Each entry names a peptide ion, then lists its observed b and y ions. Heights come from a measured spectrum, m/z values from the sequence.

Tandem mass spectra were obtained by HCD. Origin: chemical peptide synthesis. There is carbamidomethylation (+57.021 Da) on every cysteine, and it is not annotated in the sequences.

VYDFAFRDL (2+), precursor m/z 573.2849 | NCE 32
m/z=263.139 int=11 ann=b2
m/z=378.166 int=13 ann=b3
m/z=403.230 int=6 ann=y3
m/z=550.298 int=17 ann=y4
m/z=621.336 int=28 ann=y5
m/z=768.404 int=52 ann=y6
m/z=883.431 int=100 ann=y7
m/z=1046.494 int=31 ann=y8

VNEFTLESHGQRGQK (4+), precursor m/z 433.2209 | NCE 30
m/z=147.113 int=7 ann=y1
m/z=214.119 int=20 ann=b2
m/z=299.827 int=4 ann=y8+++
m/z=332.193 int=4 ann=y3
m/z=337.191 int=5 ann=y6++
m/z=343.161 int=6 ann=b3
m/z=380.535 int=6 ann=y10+++
m/z=405.720 int=25 ann=y7++
m/z=414.218 int=9 ann=y11+++
m/z=449.236 int=52 ann=y8++
m/z=463.241 int=1 ann=y12+++
m/z=490.230 int=2 ann=b4
m/z=506.255 int=6 ann=y13+++
m/z=513.757 int=79 ann=y9++
m/z=570.299 int=71 ann=y10++
m/z=616.353 int=3 ann=y5
m/z=620.823 int=100 ann=y11++
m/z=673.374 int=35 ann=y6
m/z=694.357 int=42 ann=y12++
m/z=758.879 int=5 ann=y13++
m/z=810.433 int=9 ann=y7
m/z=897.465 int=11 ann=y8
m/z=1026.508 int=8 ann=y9

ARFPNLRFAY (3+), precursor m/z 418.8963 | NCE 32
m/z=182.081 int=52 ann=y1
m/z=228.146 int=25 ann=b2
m/z=253.118 int=5 ann=y2
m/z=293.658 int=2 ann=b5++
m/z=350.200 int=1 ann=b6++
m/z=375.214 int=50 ann=b3
m/z=428.251 int=100 ann=b7++
m/z=472.267 int=2 ann=b4
m/z=501.785 int=37 ann=b8++
m/z=537.304 int=33 ann=b9++
m/z=556.288 int=24 ann=y4
m/z=586.310 int=27 ann=b5
m/z=592.322 int=2 ann=y9++
m/z=669.372 int=24 ann=y5
m/z=699.394 int=8 ann=b6
m/z=783.415 int=8 ann=y6

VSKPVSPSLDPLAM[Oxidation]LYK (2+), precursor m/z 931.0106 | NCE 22
m/z=147.113 int=8 ann=y1
m/z=310.176 int=8 ann=y2
m/z=315.203 int=40 ann=b3
m/z=412.255 int=9 ann=b4
m/z=423.260 int=4 ann=y3
m/z=511.324 int=24 ann=b5
m/z=570.296 int=7 ann=y4
m/z=598.356 int=59 ann=b6
m/z=641.333 int=6 ann=y5
m/z=675.852 int=7 ann=y12++
m/z=773.913 int=95 ann=y14++
m/z=776.426 int=7 ann=b15++
m/z=837.960 int=70 ann=y15++
m/z=851.470 int=88 ann=y7
m/z=857.958 int=13 ann=b16++
m/z=881.476 int=14 ann=y16++
m/z=895.525 int=6 ann=b9
m/z=966.496 int=8 ann=y8
m/z=1010.552 int=68 ann=b10
m/z=1079.581 int=3 ann=y9
m/z=1166.613 int=4 ann=y10
m/z=1263.665 int=69 ann=y11
m/z=1350.697 int=27 ann=y12
m/z=1438.761 int=5 ann=b14
m/z=1449.766 int=5 ann=y13
m/z=1546.819 int=100 ann=y14
m/z=1551.845 int=6 ann=b15

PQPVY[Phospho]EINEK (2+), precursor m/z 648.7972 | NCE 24
m/z=147.113 int=3 ann=y1
m/z=226.119 int=57 ann=b2
m/z=390.198 int=1 ann=y3
m/z=503.282 int=1 ann=y4
m/z=536.242 int=22 ann=y8++
m/z=600.271 int=2 ann=y9++
m/z=875.355 int=2 ann=y6
m/z=907.396 int=1 ann=b7
m/z=1071.476 int=100 ann=y8
m/z=1150.482 int=2 ann=b9

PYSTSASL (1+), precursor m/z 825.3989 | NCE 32
m/z=219.134 int=18 ann=y2
m/z=261.123 int=100 ann=b2
m/z=348.155 int=100 ann=b3
m/z=449.203 int=27 ann=b4
m/z=536.235 int=16 ann=b5
m/z=607.272 int=13 ann=b6
m/z=694.304 int=12 ann=b7

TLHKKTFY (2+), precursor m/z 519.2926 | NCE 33
m/z=182.081 int=22 ann=y1
m/z=215.139 int=9 ann=b2
m/z=329.150 int=14 ann=y2
m/z=352.198 int=17 ann=b3
m/z=412.227 int=100 ann=y6++
m/z=428.756 int=14 ann=b7++
m/z=430.197 int=2 ann=y3
m/z=468.769 int=15 ann=y7++
m/z=480.293 int=5 ann=b4
m/z=558.292 int=15 ann=y4
m/z=608.388 int=6 ann=b5
m/z=686.387 int=27 ann=y5
m/z=709.436 int=4 ann=b6
m/z=823.446 int=35 ann=y6
m/z=856.504 int=5 ann=b7
m/z=936.530 int=2 ann=y7